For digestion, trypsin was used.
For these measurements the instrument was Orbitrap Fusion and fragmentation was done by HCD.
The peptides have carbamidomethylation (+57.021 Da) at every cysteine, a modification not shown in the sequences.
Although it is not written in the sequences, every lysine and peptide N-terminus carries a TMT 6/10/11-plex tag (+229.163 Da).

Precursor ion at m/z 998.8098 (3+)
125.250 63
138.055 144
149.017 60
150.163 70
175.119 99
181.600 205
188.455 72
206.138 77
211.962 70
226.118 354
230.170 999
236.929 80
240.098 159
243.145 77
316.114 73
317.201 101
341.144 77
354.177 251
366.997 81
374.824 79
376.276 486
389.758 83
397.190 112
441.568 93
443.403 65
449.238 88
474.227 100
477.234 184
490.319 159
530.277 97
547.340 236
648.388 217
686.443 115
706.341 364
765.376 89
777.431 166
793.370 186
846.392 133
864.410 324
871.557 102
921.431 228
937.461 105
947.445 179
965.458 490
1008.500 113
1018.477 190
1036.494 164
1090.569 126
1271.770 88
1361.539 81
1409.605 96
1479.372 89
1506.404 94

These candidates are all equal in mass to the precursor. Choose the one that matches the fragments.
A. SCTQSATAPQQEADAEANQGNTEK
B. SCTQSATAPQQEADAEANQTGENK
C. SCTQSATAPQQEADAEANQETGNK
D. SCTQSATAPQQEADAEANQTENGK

C, namely SCTQSATAPQQEADAEANQETGNK. Number of matched b and y ions: 10 for A, 11 for B, 13 for C and 11 for D.

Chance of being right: 99%
Fragment matches: 230.170 -> cleaved tag; 965.458 -> b7; 376.276 -> y1; 706.341 -> b4; 226.118 -> int PQ; 864.410 -> b6; 354.177 -> int PQQ; 547.340 -> y3; 648.388 -> y4; 1018.477 -> b8-H2O; 793.370 -> b5; 477.234 -> b2; 947.445 -> b7-H2O; 777.431 -> y5; 1036.494 -> b8; 490.319 -> y2; 846.392 -> b6-H2O; 1090.569 -> y8; 1008.500 -> a8; 937.461 -> a7; 317.201 -> b1; 765.376 -> a5; 449.238 -> a2; 316.114 -> int EAD